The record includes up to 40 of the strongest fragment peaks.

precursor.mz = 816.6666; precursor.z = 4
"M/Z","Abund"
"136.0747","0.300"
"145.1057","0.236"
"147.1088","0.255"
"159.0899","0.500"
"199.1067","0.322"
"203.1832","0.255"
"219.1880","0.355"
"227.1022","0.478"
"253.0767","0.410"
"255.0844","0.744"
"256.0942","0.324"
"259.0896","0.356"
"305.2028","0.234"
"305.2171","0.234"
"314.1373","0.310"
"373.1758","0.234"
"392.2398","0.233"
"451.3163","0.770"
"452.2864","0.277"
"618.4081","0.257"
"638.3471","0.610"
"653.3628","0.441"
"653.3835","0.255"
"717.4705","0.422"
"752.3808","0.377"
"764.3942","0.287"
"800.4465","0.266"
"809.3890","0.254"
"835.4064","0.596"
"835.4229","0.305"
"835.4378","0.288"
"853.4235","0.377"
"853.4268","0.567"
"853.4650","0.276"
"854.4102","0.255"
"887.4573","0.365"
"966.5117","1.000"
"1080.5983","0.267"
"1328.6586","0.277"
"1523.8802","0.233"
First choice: [iTRAQ8plex]-FGENTIIANIDTGVWPESQSFSDK[iTRAQ8plex]
Probability correct: 90%
Mods: an iTRAQ 8-plex tag on the N-terminus and an iTRAQ 8-plex tag on K24
Elemental formula: C132[13C]14H223N35[15N]2O47
Explained intensity: 35%
Bonds covered: 9 of 23
Observed mass: 3262.637 Da
Stretches of unproven order: G2-E3, I7-W15, P16-S20, S22-D23
Ion assignments:
y1 451.3163
y3 653.3835
y4 800.4465
y9 1328.6586
b1 452.2864
b3 638.3471
b4 752.3808
b5 853.4268
b6 966.5117
b5-H2O 835.4229
immonium W 159.0899

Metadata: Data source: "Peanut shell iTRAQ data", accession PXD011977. The sample originates from Arachis hypogaea. Proteins were subjected to digestion with trypsin. The mass spectrometer used for acquisition was TripleTOF 5600.